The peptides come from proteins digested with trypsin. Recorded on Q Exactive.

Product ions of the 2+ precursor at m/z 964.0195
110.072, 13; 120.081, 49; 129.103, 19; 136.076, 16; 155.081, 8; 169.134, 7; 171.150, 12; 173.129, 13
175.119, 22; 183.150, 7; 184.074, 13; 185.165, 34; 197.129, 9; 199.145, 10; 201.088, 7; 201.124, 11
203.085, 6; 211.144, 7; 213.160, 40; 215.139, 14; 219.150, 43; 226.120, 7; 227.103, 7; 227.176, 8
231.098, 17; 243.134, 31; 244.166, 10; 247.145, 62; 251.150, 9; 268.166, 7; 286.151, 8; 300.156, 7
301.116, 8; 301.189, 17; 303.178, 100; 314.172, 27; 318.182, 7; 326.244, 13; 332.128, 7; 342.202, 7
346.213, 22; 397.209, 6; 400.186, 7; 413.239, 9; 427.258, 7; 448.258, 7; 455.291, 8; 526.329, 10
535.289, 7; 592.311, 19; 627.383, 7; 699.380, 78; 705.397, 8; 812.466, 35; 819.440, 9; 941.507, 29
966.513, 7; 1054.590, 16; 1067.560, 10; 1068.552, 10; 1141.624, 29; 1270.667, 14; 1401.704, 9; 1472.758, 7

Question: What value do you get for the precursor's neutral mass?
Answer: Computed: 1926.024 Da. Method: (m/z − 1.00728) × 2.

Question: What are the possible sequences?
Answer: VILEAMESLELPLADQR, 0.99

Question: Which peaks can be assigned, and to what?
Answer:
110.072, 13 [?]; 120.081, 49 [?]; 129.103, 19 [?]; 136.076, 16 [?]; 155.081, 8 [?]; 169.134, 7 [?]; 171.150, 12 [?]; 173.129, 13 [int(SL-CO)]
175.119, 22 [y1]; 183.150, 7 [int(LP-CO)]; 184.074, 13 [?]; 185.165, 34 [a2]; 197.129, 9 [?]; 199.145, 10 [?]; 201.088, 7 [int(EA)]; 201.124, 11 [int(SL)]
203.085, 6 [int(AM)]; 211.144, 7 [int(LP)]; 213.160, 40 [b2]; 215.139, 14 [int(LE-CO)]; 219.150, 43 [?]; 226.120, 7 [?]; 227.103, 7 [?]; 227.176, 8 [int(IL)]
231.098, 17 [?]; 243.134, 31 [int(LE)]; 244.166, 10 [?]; 247.145, 62 [?]; 251.150, 9 [?]; 268.166, 7 [?]; 286.151, 8 [y2-NH3]; 300.156, 7 [int(LAD)]
301.116, 8 [?]; 301.189, 17 [?]; 303.178, 100 [y2]; 314.172, 27 [int(LEA)]; 318.182, 7 [?]; 326.244, 13 [b3]; 332.128, 7 [int(EAM)]; 342.202, 7 [?]
346.213, 22 [?]; 397.209, 6 [int(PLAD)]; 400.186, 7 [?]; 413.239, 9 [?]; 427.258, 7 [int(ILEA)]; 448.258, 7 [?]; 455.291, 8 [b4]; 526.329, 10 [b5]
535.289, 7 [?]; 592.311, 19 [?]; 627.383, 7 [?]; 699.380, 78 [y6]; 705.397, 8 [?]; 812.466, 35 [y7]; 819.440, 9 [?]; 941.507, 29 [y8]
966.513, 7 [?]; 1054.590, 16 [y9]; 1067.560, 10 [?]; 1068.552, 10 [?]; 1141.624, 29 [y10]; 1270.667, 14 [y11]; 1401.704, 9 [y12]; 1472.758, 7 [y13]

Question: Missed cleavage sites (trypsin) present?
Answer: The peptide contains none.

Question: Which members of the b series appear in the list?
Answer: b2, b3, b4 and b5.

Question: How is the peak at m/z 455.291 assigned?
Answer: It is b4 at m/z 455.291: the first 4 residues (VILE), charge 1+.

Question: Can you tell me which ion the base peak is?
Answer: The annotation at m/z 303.178 is y2, which stands for the last 2 residues (QR), charge 1+.